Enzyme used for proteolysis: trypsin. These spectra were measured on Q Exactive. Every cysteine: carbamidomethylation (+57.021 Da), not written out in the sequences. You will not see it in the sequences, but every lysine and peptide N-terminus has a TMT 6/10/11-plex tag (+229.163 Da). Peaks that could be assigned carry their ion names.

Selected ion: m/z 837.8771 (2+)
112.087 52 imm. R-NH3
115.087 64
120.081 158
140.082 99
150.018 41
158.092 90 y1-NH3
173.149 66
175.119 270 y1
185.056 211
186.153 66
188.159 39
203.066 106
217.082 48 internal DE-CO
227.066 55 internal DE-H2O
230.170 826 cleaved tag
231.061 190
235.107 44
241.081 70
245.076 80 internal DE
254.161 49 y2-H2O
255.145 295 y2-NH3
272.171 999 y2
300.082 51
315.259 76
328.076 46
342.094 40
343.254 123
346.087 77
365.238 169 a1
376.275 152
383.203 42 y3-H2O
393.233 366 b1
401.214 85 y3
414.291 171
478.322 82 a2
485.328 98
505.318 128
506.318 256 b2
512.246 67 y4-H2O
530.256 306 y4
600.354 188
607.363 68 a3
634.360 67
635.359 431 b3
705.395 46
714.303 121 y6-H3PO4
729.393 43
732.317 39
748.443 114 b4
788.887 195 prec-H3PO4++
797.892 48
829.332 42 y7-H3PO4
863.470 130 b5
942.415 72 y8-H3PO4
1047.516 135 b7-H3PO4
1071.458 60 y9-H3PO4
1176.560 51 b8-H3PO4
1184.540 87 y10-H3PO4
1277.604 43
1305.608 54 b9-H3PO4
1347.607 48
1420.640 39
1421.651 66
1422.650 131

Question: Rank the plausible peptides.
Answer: YIEIDS[Phospho]DEEPR, probability 99%
Looks chimeric with: LAADEDDDDDDEEDDDEDDDDDDFDDEEAEEK, charge 5, m/z 837.11; its peaks: 376.275 y1; 414.291 b2; 485.328 b3; 505.318 y2; 600.354 b4; 634.360 y3; 705.395 y4; 729.393 b5